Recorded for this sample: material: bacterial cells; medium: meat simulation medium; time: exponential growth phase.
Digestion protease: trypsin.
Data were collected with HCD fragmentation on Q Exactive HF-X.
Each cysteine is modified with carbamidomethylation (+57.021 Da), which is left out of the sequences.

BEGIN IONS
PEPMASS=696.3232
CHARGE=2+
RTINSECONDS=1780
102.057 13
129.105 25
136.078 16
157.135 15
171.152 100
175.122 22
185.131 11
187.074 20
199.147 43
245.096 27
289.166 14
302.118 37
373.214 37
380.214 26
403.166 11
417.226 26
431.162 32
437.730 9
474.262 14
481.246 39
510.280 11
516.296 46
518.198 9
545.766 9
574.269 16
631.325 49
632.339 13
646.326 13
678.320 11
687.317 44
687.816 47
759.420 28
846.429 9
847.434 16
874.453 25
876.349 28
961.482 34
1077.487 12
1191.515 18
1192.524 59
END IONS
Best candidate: FN(-17.03)GESDKDVQNR (leaning)
Fragment assignments: 102.057 is imm(E) | 175.122 is y1 | 187.074 is int. GE | 245.096 is b2 | 289.166 is y2 | 302.118 is b3 | 380.214 is y6^2+ | 403.166 is a4 | 417.226 is y3 | 431.162 is b4 | 437.730 is y7^2+ | 481.246 is y8^2+ | 516.296 is y4 | 518.198 is b5 | 545.766 is y9^2+ | 631.325 is y5 | 687.317 is p-H2O^2+ | 687.816 is p-NH3^2+ | 759.420 is y6 | 874.453 is y7 | 876.349 is b8 | 961.482 is y8